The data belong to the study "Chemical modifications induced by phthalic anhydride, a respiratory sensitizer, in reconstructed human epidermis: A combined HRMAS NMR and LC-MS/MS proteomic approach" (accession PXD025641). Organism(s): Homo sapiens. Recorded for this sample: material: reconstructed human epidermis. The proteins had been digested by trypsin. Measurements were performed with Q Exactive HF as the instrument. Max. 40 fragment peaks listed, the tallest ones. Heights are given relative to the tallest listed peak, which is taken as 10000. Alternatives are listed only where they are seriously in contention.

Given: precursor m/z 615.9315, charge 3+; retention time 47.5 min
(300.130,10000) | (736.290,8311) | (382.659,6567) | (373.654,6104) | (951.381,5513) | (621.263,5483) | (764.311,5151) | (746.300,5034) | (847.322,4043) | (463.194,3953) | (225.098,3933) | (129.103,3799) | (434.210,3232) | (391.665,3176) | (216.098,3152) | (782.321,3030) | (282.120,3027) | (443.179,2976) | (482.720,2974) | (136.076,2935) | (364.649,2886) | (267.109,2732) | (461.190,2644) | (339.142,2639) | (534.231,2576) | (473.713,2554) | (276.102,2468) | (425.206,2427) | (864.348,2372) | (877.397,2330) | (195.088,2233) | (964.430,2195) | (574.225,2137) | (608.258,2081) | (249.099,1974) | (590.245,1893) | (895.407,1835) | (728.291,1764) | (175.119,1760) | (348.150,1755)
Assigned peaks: 136.076 immonium Y; 195.088 HG internal; 216.098 SQ internal; 225.098 HS internal; 249.099 b2-H2O; 267.109 b2; 282.120 y3-H2O; 300.130 y3; 339.142 b6-H2O 2+; 348.150 b6 2+; 382.659 b7-H2O 2+; 391.665 b7 2+; 443.179 b4-H2O; 461.190 b4; 463.194 y4; 482.720 b9-H2O 2+; 534.231 y5; 590.245 b5-H2O; 608.258 b5; 621.263 y6; 736.290 y7; 764.311 b7-H2O; 782.321 b7; 847.322 y8-NH3; 864.348 y8; 877.397 b8-H2O; 895.407 b8; 951.381 y9; 964.430 b9-H2O
Candidate: EHGHFSSLSQDSAYHSG (confident, 99%)
Formula: C78H108N24O29
Mass error: +0.7 ppm
Protein: Filaggrin (FLG, P20930)
Position in protein: 3927-3943
Organism: Homo sapiens
Measured neutral mass: 1844.773 Da
Specificity: one end was not made by the enzyme